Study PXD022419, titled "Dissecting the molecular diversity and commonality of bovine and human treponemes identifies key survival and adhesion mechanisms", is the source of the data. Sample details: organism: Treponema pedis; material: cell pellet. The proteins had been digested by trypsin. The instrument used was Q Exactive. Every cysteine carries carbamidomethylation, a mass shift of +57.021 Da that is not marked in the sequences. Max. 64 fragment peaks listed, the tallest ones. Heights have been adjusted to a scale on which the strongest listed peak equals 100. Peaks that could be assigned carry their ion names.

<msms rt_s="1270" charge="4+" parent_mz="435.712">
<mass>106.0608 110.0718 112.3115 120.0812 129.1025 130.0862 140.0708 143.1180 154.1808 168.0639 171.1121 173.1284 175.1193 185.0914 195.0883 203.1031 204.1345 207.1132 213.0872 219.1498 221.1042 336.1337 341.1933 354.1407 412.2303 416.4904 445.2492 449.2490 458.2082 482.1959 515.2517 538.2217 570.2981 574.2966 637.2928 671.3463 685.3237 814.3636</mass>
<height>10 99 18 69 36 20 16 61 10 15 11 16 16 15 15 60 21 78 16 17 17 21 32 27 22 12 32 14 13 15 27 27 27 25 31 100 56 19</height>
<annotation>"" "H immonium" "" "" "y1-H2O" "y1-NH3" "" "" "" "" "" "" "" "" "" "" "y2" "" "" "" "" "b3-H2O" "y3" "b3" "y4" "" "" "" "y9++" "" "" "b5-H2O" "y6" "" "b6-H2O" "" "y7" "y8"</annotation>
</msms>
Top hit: TDHTTVAVTEDGTAHGK [very high]
Modifications: none; Elemental formula: C71H114N22O29; Explained intensity: 40%; Bonds covered: 8 of 16; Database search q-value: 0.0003; Neutral mass: 1738.819 Da; Residues the ladder does not order: T1-H3, T4-V8, G12-T13, G16-K17